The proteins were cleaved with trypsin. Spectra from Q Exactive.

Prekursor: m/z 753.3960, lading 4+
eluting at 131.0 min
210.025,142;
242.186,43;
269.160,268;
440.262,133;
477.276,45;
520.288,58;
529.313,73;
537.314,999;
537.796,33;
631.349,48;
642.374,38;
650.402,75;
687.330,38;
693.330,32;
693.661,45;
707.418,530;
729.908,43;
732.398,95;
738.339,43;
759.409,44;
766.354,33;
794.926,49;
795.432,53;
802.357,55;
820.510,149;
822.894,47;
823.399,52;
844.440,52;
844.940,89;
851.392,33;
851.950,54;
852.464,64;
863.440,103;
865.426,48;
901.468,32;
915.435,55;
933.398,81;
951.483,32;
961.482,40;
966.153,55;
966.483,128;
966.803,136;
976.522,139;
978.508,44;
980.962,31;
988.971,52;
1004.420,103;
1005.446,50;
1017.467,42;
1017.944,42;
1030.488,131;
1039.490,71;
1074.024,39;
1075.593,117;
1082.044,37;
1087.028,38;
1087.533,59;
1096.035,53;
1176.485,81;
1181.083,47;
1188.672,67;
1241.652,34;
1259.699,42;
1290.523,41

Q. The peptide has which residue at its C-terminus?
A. Arginine (R)

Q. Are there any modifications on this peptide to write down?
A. The answer is no.

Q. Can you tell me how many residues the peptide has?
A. Its length is 28 residues.

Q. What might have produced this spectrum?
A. VCQGEREMAGDNKLLGQFTLIGIPPAPR
Certainty: 99%

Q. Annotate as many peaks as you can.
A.
242.186,KL internal
269.160,y5++
440.262,y4
520.288,y5-NH3
537.314,y5
650.402,y6
693.330,b19+++
693.661,b19+++ M+1
707.418,y7
766.354,b14++
802.357,b7
820.510,y8
822.894,b15++
823.399,b15++ M+1
851.392,b16++
915.435,b17++
933.398,b8
988.971,b18++
1004.420,b9
1030.488,b19-H2O++
1039.490,b19++
1087.028,b20-H2O++
1087.533,b20-NH3++
1096.035,b20++
1176.485,b11
1181.083,b22++
1290.523,b12

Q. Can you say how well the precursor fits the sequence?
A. Calculated m/z: 753.3955; error: +0.7 ppm.

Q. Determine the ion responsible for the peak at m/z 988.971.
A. You are looking at b18++ at m/z 988.971, which corresponds to the first 18 residues (VCQGEREMAGDNKLLGQF), charge 2+.

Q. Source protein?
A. Stress-70 protein, mitochondrial (HSPA9, P38646, Homo sapiens), residues 486 to 513 (other genes whose proteins hold it: 1).